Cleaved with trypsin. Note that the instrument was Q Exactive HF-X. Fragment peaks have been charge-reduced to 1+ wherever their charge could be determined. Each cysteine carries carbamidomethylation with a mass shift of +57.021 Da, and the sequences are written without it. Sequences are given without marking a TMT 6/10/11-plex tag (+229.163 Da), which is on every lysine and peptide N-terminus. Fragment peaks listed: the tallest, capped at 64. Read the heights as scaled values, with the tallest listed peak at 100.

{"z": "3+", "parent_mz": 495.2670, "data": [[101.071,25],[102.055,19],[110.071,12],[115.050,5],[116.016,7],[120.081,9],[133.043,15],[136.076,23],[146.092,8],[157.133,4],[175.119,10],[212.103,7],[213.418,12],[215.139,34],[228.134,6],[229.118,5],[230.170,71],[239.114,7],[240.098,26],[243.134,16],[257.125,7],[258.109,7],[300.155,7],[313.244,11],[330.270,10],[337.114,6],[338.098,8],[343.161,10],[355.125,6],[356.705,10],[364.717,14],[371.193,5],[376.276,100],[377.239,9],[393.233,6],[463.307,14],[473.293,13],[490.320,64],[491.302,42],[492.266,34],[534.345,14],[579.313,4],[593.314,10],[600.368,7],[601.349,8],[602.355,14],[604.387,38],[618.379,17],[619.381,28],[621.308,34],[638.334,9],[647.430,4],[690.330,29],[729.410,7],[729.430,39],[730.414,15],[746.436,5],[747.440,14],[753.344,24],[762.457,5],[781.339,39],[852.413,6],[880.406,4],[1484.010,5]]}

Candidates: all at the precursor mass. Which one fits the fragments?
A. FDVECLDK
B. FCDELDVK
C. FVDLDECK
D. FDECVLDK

The answer is D. b and y ions matched: 6 for A, 3 for B, 2 for C and 8 for D.

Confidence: 99%
Annotation:
376.276  y(1) +K
491.302  y(2) +D
604.387  y(3) +L
377.239  b(1) +F
492.266  b(2) +D
621.308  b(3) +E
781.339  b(4) +C
880.406  b(5) +V
473.293  y(2)-H2O
593.314  a(3)
753.344  a(4)
852.413  a(5)
102.055  Imm-E
120.081  Imm-F
133.043  Imm-C(cam)
230.170  whole tag